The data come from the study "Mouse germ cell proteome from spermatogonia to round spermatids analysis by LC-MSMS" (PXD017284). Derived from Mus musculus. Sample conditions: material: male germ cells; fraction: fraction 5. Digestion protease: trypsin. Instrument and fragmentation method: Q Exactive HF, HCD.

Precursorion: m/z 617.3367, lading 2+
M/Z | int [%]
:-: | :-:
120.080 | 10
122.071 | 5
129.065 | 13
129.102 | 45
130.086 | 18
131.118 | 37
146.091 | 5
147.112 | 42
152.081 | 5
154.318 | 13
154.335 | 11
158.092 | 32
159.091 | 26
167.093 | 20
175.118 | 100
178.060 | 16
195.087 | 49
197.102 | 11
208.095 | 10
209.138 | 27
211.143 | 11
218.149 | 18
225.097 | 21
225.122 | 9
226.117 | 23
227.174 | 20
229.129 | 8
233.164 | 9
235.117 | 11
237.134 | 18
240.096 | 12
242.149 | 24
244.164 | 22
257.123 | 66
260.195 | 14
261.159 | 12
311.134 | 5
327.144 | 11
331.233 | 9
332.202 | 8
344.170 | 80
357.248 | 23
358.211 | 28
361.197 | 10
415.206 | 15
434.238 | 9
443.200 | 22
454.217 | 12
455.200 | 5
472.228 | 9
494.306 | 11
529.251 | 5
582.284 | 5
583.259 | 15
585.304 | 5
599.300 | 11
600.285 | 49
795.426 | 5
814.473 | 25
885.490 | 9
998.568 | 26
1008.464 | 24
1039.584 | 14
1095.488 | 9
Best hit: GHPQPVIAWTK, probability 0.90
Molecular formula: C58H88N16O14
Precursor error: -6.3 ppm
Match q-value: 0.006
Protein: Peroxidasin homolog (Pxdn, Q3UQ28)
Position in protein: 455-465
Protein's organism: Mus musculus
Residues whose order the peaks leave open: G1-H2, P3-Q4, P5-A8, W9-T10
Assigned peaks: 129.102 y_1-H2O; 130.086 y_1-NH3; 147.112 y_1; 159.091 immonium W; 167.093 a_2; 195.087 b_2; 434.238 y_3; 814.473 y_7; 1039.584 y_9